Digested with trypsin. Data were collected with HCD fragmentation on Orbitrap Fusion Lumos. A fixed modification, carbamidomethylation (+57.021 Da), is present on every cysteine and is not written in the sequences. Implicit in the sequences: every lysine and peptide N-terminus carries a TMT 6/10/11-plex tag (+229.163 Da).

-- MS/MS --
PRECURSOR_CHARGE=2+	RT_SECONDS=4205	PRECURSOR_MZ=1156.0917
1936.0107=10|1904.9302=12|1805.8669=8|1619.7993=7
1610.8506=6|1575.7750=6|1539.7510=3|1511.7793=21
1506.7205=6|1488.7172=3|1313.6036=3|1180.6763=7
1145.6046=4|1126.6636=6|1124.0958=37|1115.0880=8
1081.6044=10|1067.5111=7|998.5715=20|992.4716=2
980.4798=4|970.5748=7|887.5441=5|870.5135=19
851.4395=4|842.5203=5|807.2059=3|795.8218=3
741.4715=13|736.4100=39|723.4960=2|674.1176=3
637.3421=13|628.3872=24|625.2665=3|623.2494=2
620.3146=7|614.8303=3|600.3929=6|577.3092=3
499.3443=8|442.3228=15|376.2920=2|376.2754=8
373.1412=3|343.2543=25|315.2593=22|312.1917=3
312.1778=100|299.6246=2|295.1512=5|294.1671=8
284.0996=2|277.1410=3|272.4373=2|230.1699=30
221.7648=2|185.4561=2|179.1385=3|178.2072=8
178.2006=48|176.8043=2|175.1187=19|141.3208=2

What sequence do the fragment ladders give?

With m/z 1156.0917 and charge 2+, the precursor has a neutral mass of 2310.169 Da.

We read the y series from the C-terminus, starting from water plus a proton (19.018):
y1 175.1187: +156.1009 = R
y2 312.1778: +137.0591 = H
y 637.3421: +325.1643 = unidentified residues
y 736.4100: +99.0679 = V
y 851.4395: +115.0295 = D
y 980.4798: +129.0403 = E
y 1067.5111: +87.0313 = S
y 1313.6036: +246.0925 = possibly M(+15.99) + V (order not shown)
Beyond the last y ion, up to the whole peptide (MH+): 997.57 = unidentified residues

Starting from a proton (1.007), the b series reads from the N-terminus:
b1 343.2543: +342.2470 = L/I with the terminal +229.16
b2 442.3228: +99.0685 = V
b3 499.3443: +57.0215 = G
b4 628.3872: +129.0429 = E
b5 741.4715: +113.0843 = L/I
b6 870.5135: +129.0420 = E
b7 998.5715: +128.0580 = Q
b8 1145.6046: +147.0331 = M(+15.99)
b 1575.7750: +430.1704 = unidentified residues

The complement of y 1067.5111 lies 99.07 from b 1145.6046: V

Result: LVGELEQM[+15.9949]VSEDV<325.1643>HR, incomplete where a mass is shown. Each L may be isoleucine.

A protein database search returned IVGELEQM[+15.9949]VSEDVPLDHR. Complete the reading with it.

325.1643: PLD, 325.164 by calculation
Whole peptide: calculated 2310.173 Da, measured 2310.169.

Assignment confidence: 99%
Annotated peaks:
175.1187  y1+
312.1778  y2+
637.3421  y5+
736.4100  y6+
851.4395  y7+
980.4798  y8+
1067.5111  y9+
1313.6036  y11+
343.2543  b1+
442.3228  b2+
499.3443  b3+
628.3872  b4+
741.4715  b5+
870.5135  b6+
998.5715  b7+
1145.6046  b8+
1575.7750  b12+
294.1671  y2-H2O+
295.1512  y2-NH3+
620.3146  y5-NH3+
1506.7205  y13-CH4SO+
1619.7993  y14-CH4SO+
1805.8669  y16-CH4SO+
1904.9302  y17-CH4SO+
1081.6044  b8-CH4SO+
1180.6763  b9-CH4SO+
1511.7793  b12-CH4SO+
1610.8506  b13-CH4SO+
1936.0107  b16-CH4SO+
315.2593  a1+
600.3929  a4+
842.5203  a6+
970.5748  a7+
1124.0958  p-CH4SO++
230.1699  cleaved tag